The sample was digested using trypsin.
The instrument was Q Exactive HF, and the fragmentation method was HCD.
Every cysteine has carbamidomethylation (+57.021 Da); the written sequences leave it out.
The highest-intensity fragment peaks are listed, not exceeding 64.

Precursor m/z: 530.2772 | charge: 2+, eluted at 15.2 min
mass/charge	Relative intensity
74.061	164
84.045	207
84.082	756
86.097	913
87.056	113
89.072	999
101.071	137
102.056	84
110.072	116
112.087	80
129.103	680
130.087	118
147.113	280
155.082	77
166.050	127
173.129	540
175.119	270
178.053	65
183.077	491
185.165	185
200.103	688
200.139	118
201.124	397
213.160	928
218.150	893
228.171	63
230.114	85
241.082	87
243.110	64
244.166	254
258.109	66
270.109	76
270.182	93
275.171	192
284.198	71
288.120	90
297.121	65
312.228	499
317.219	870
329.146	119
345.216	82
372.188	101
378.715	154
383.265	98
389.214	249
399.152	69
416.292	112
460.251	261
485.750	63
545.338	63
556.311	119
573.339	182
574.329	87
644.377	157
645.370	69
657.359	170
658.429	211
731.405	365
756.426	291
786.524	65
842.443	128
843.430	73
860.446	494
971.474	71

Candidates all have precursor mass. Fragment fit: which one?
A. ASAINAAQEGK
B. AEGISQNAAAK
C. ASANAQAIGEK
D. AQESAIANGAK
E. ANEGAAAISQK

D, which is AQESAIANGAK.

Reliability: 99%
Peaks accounted for: immonium L/I 86.10, y2 218.15, immonium K-NH3 84.08, b2 200.10, y1-H2O 129.10, y9 860.45, b2-NH3 183.08, y2-NH3 201.12, y8 731.41, y1 147.11, y5 460.25, y4 389.21, immonium E-H2O 84.05, y3 275.17, y6 573.34, y7 644.38, immonium Q 101.07, y9-H2O 842.44, b3 329.15, y6-NH3 556.31, y1-NH3 130.09, y2-H2O 200.14, immonium N 87.06, y4-NH3 372.19, internal-ESA 288.12, internal-QE-CO 230.11, immonium E 102.06, internal-ESA-H2O 270.11, y10-NH3 971.47, b4-NH3 399.15, internal-QE 258.11, internal-ANG 243.11, y10-H2O^2 485.75